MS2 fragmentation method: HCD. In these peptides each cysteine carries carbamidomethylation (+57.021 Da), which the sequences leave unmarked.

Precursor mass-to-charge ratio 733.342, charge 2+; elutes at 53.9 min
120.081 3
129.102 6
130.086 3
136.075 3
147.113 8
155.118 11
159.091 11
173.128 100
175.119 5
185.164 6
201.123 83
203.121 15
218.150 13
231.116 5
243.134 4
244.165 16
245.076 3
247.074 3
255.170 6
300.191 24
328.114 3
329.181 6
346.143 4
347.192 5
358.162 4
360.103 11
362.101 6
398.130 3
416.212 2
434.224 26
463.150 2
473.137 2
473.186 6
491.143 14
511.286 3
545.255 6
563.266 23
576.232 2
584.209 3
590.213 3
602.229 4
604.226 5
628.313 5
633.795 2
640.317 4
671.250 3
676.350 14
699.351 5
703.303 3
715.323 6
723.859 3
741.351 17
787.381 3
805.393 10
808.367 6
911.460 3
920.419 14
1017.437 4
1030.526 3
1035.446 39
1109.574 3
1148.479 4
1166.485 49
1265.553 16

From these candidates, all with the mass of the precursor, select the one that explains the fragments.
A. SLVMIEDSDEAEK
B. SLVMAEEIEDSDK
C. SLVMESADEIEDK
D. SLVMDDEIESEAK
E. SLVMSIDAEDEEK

Answer D: SLVMDDEIESEAK.

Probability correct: 99%
Explained peaks: 129.102 y1-18, 130.086 y1-17, 147.113 y1, 173.128 a2, 201.123 b2, 203.121 internal VM-28, 218.150 y2, 231.116 internal VM, 243.134 internal EI, 245.076 internal DE, 247.074 internal MD, 300.191 b3, 329.181 y3-18, 346.143 internal VMD, 347.192 y3, 358.162 internal DEI, 360.103 internal DDE, 362.101 internal MDD, 416.212 y4-18, 434.224 y4, 473.186 internal DDEI, 491.143 internal MDDE, 545.255 y5-18, 563.266 y5, 676.350 y6, 787.381 y7-18, 805.393 y7, 920.419 y8, 1017.437 y9-18, 1035.446 y9, 1148.479 y10-18, 1166.485 y10, 1265.553 y11